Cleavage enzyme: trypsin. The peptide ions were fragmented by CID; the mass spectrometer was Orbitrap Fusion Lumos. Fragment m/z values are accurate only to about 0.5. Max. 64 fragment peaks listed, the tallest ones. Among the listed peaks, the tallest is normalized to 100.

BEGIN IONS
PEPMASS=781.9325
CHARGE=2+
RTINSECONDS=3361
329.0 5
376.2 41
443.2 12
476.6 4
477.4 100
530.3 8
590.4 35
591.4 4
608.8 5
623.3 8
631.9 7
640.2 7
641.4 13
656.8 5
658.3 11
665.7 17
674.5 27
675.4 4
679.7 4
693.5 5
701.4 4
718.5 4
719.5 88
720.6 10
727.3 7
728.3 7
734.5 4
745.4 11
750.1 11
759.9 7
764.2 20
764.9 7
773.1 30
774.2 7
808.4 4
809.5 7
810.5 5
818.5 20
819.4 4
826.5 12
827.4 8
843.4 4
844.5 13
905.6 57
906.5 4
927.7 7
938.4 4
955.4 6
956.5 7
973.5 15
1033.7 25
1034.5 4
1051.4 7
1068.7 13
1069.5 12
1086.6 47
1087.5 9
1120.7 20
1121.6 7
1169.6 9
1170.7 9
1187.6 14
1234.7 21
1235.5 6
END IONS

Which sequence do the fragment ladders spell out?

Precursor neutral mass is 1561.850 Da (m/z 781.9325, charge state 2+).

y series, C-terminal residue first, counted from water plus a proton (19.018):
y1 376.2: +357.2 = K(+229.16)
y2 477.4: +101.2 = T
y3 590.4: +113.0 = L/I
y4 719.5: +129.1 = E
y5 818.5: +99.0 = V
y6 905.6: +87.1 = S
y7 1033.7: +128.1 = Q
y8 1120.7: +87.0 = S
y9 1234.7: +114.0 = N
Delta (MH+ - last y): 328.2 = a gap that this step does not resolve

b-ion ladder, read starting at the N-terminus, from a single proton (1.007):
b ion 443.2: +442.2 = a gap that this step does not resolve
b ion 530.3: +87.1 = S
b ion 658.3: +128.0 = Q
b ion 745.4: +87.1 = S
b ion 844.5: +99.1 = V
b ion 973.5: +129.0 = E
b ion 1086.6: +113.1 = L/I
b ion 1187.6: +101.0 = T
Whole peptide (MH+, less water) minus the last b ion: 357.2 = K(+229.16)

Combined: [328.2]NSQSVELTK(tmt). These steps give only the mass of each gap. L = Leu or Ile.

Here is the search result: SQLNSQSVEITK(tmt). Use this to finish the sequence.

328.2 = SQL (calculated 328.175)
Calculated mass 1561.851 Da; observed 1561.850 Da.

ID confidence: 99%
Peak labels: 477.4 = y2; 719.5 = y4; 905.6 = y6; 1086.6 = b10; 376.2 = y1; 590.4 = y3; 773.1 = precursor-H2O++; 674.5 = y10++; 1033.7 = y7; 1234.7 = y9; 1120.7 = y8; 818.5 = y5; 973.5 = b9; 1187.6 = b11; 641.4 = b6-NH3; 844.5 = b8; 443.2 = b4; 826.5 = b8-H2O; 745.4 = b7; 658.3 = b6; 720.6 = y4 isotope; 1169.6 = b11-H2O; 1087.5 = b10 isotope; 530.3 = b5; 956.5 = b9-NH3; 640.2 = b6-H2O; 727.3 = b7-H2O; 1121.6 = y8 isotope; 1235.5 = y9 isotope; 955.4 = b9-H2O; 819.4 = y5 isotope; 906.5 = y6 isotope; 591.4 = y3 isotope; 1034.5 = y7 isotope